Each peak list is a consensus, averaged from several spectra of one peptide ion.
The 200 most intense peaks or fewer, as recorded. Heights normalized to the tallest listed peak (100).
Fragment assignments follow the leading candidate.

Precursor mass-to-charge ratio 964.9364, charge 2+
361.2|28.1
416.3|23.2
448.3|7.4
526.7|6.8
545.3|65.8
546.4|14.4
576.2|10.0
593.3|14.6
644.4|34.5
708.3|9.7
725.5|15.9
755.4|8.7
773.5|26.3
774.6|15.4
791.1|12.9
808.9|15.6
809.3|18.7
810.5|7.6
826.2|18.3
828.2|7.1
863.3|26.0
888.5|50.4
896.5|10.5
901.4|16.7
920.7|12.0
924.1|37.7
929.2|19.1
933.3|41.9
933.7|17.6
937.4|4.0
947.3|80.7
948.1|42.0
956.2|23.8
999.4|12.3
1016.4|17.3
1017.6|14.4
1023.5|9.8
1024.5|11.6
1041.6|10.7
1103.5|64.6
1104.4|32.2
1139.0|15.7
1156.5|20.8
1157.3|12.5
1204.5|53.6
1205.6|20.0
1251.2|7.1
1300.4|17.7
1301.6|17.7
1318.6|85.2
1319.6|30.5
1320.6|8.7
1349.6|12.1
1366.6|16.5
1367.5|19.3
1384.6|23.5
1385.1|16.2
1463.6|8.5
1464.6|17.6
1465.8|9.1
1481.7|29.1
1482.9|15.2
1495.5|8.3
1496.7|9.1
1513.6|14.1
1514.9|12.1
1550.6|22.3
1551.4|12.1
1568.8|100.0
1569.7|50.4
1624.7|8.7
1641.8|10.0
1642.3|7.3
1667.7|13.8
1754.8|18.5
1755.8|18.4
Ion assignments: 416.3 (y3) | 545.3 (y4) | 644.4 (y5) | 773.5 (y6) | 888.5 (y7) | 1016.4 (y8) | 1103.5 (y9) | 1204.5 (y10) | 1318.6 (y11) | 1481.7 (y12) | 1568.8 (y13) | 1667.7 (y14) | 361.2 (b3) | 448.3 (b4) | 1041.6 (b9) | 1156.5 (b10) | 1384.6 (b12) | 1513.6 (b13) | 1641.8 (b14) | 1754.8 (b15) | 755.4 (y6-H2O) | 593.3 (b5-H2O) | 708.3 (b6-NH3) | 809.3 (b7-NH3) | 1023.5 (b9-H2O) | 1024.5 (b9-NH3) | 1366.6 (b12-H2O) | 1367.5 (b12-NH3) | 1496.7 (b13-NH3) | 1624.7 (b14-NH3) | 956.2 (parent-H2O 2+) | 546.4 (y4 M+1) | 774.6 (y6 M+1) | 1104.4 (y9 M+1) | 1157.3 (b10 M+1) | 1205.6 (y10 M+1) | 1319.6 (y11 M+1) | 1569.7 (y13 M+1) | 1755.8 (b15 M+1)
Best candidate: M(+15.99)NVSYNTSQDEVEQLR
Match probability: 99%
Calculated monoisotopic mass: 1927.8582 Da
Bond coverage: 14 of 15
Protein match: Coiled-coil domain-containing protein 124 homolog (SPBC29A10.12, O94389)
Species: Schizosaccharomyces pombe

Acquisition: The origin of the sample is Schizosaccharomyces pombe. MS/MS fragmentation: CID. The fragment scans are low resolution (about ±0.5 m/z).